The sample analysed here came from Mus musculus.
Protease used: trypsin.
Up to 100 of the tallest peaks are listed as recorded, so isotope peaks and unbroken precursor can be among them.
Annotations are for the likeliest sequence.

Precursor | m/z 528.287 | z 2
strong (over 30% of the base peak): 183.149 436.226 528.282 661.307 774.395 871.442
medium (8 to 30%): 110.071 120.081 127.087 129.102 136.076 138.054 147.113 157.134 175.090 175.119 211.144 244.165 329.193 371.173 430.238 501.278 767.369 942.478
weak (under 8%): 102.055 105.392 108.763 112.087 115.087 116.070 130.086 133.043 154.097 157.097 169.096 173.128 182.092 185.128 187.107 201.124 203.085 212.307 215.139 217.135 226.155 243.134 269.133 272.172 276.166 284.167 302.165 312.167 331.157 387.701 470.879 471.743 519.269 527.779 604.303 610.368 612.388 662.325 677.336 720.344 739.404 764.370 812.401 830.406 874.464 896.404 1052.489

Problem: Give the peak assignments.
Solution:
175.119	y1 +R
329.193	y3 +PG
430.238	y4 +T
501.278	y5 +A
661.307	y6 +C[Carbamidomethyl]
331.157	y6^2+
774.395	y7 +L
387.701	y7^2+
871.442	y8 +P
436.226	y8^2+
942.478	y9 +A
471.743	y9^2+
185.128	b2 +IA
312.167	y3-NH3
157.134	a2
169.096	int. AP
183.149	int. PL-CO
211.144	int. PL
371.173	int. PLC[Carbamidomethyl]
112.087	imm(R-NH3)
133.043	imm(C(cam))

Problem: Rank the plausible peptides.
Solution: IAPLC[Carbamidomethyl]ATPGR
Confidence in the match: 99%

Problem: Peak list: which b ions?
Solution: b2.